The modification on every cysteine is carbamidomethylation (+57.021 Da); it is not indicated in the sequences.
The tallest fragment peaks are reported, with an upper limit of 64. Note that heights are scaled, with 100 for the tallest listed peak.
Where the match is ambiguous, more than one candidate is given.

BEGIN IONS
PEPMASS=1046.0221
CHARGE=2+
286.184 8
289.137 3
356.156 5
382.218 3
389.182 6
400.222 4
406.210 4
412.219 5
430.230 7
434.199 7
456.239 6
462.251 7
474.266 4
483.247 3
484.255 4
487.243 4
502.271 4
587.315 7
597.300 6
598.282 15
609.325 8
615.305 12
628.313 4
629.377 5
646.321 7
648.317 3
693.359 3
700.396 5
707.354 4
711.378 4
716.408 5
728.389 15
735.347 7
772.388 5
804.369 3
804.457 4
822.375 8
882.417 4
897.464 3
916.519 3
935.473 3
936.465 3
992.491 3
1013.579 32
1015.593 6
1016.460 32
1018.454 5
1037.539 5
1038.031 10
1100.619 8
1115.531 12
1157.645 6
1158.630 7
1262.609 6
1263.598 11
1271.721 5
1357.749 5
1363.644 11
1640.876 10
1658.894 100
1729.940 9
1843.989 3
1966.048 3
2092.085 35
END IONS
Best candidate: NTLTGGALTFVN(+0.98)EYFDLSK (0.95)
Mods: deamidation on N12
Molecular formula: C95H143N21O32
Precursor mass error: +4.2 ppm
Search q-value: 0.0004
Species: Mus musculus
Observed mass: 2090.030 Da
Marked peaks: 462.251 y4; 609.325 y5; 772.388 y6; 1016.460 y8; 1115.531 y9; 1262.609 y10; 1363.644 y11; 430.230 b4; 487.243 b5; 615.305 b7; 728.389 b8; 412.219 b4-H2O; 597.300 b7-H2O; 598.282 b7-NH3; 711.378 b8-NH3; 587.315 a7; 700.396 a8

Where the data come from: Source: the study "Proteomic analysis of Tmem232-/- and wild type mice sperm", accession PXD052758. organism=Mus musculus. Experimental condition: material: sperm from caudal epididymis; time: 8 weeks old; multiplexed genotypes: Tmem232 knockout and wild type. Proteins were proteolysed with trypsin. Mass spectrometer: timsTOF Pro. The peak lists were processed by MaxQuant, which moves fragments of known charge to their 1+ m/z.